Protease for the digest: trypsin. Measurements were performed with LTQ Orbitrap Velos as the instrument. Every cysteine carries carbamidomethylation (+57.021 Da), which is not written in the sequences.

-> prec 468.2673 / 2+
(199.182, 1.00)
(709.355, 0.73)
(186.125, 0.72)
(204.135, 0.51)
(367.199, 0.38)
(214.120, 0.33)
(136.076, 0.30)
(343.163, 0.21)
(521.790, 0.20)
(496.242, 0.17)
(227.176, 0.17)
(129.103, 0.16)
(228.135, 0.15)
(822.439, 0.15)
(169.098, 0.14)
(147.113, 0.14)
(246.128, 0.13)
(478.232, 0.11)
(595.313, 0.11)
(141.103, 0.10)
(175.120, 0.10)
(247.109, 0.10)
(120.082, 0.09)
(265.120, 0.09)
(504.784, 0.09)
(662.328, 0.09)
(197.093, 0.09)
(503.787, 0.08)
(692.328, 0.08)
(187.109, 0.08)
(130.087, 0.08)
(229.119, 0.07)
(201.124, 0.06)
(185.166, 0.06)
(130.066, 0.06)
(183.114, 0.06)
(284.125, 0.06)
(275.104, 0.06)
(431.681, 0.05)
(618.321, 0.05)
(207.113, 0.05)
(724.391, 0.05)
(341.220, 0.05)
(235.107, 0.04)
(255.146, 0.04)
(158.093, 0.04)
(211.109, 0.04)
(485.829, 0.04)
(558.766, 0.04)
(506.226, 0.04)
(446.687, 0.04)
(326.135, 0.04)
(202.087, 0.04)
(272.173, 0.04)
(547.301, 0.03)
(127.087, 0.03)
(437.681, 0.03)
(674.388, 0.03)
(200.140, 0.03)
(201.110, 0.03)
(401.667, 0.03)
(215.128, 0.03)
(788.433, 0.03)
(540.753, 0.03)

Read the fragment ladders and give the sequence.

Precursor m/z = 468.2673, charge = 2+, neutral mass = 934.520 Da.

y ladder as read from the C-terminus, with water plus a proton (19.018) as the base:
y1 147.113: +128.095 = K
y2 204.135: +57.022 = G
y3 367.199: +163.064 = Y
y4 496.242: +129.043 = E
y5 595.313: +99.071 = V
y6 709.355: +114.042 = N
y7 822.439: +113.084 = L/I
What is left from the last y ion to MH+: 113.09 = L/I

Take a proton (1.007) as the start and read the b series from the N-terminus:
b2 227.176: +226.169 = tentatively L/I + L/I
b3 341.220: +114.044 = N

The assignment is LINVEYGK, and calculation gives its mass as 934.512 Da. Note that the steps do not separate L from I.

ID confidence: secure, 99%
Identified fragments: a2 199.182; y6 709.355; y2-18 186.125; y2 204.135; y3 367.199; internal NV 214.120; immonium Y 136.076; internal NVE 343.163; y4 496.242; b2 227.176; y1-18 129.103; internal IN 228.135; y7 822.439; y1 147.113; y4-18 478.232; y5 595.313; y6-17 692.328; y2-17 187.109; y1-17 130.087; internal VE 229.119; internal VE-28 201.124; b3 341.220; internal VE-18 211.109; internal NVEY 506.226; internal IN-28 200.140